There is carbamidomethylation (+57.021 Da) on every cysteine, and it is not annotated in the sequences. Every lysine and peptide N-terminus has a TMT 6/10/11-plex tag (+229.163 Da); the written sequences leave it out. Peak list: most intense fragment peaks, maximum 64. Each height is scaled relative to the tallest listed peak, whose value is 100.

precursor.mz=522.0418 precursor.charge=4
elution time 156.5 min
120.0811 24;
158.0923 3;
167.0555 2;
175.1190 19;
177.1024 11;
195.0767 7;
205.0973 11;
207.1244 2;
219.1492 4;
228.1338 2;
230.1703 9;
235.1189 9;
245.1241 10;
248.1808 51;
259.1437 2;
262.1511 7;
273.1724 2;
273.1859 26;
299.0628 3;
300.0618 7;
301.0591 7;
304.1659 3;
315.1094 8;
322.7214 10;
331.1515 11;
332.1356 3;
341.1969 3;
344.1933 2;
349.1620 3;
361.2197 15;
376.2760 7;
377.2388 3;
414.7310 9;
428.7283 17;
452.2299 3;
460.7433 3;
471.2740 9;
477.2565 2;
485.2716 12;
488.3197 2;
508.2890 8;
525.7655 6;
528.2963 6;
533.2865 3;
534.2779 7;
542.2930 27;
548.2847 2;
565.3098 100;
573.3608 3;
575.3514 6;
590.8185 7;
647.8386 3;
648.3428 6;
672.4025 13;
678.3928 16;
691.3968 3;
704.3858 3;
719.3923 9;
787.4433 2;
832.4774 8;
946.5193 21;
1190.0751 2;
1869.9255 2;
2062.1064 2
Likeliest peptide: NPHPSSAFLNLIGFVSR
Reliability: very strong, 99%
Mods: only the fixed ones
Formula: C93[13C]4H150N25[15N]O25
Error: +0.5 ppm
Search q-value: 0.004
Organism: Homo sapiens
Peaks accounted for:
y5: 565.3098
Imm-F: 120.0811
y1: 175.1190
y6: 678.3928
y3: 361.2197
y2-NH3: 245.1241
whole tag: 230.1703
y4: 508.2890
b8^2+: 534.2779
b9^2+: 590.8185
y2: 262.1511
b8-NH3^2+: 525.7655
y1-NH3: 158.0923
b11^2+: 704.3858
b10^2+: 647.8386
internal GFV: 304.1659
b7-NH3^2+: 452.2299
b7^2+: 460.7433
y3-NH3: 344.1933
y5-NH3: 548.2847

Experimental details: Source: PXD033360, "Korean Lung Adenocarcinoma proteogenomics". The sample comes from Homo sapiens. Recorded for this sample: material: lung tissue; clinical group: never-smoker lung adenocarcinoma without EGFR or ALK alteration; extract: tryptic peptides, high-pH reversed-phase fraction, global proteome; fraction: 9. The sample was digested using trypsin. Spectra were recorded on Q Exactive using HCD fragmentation.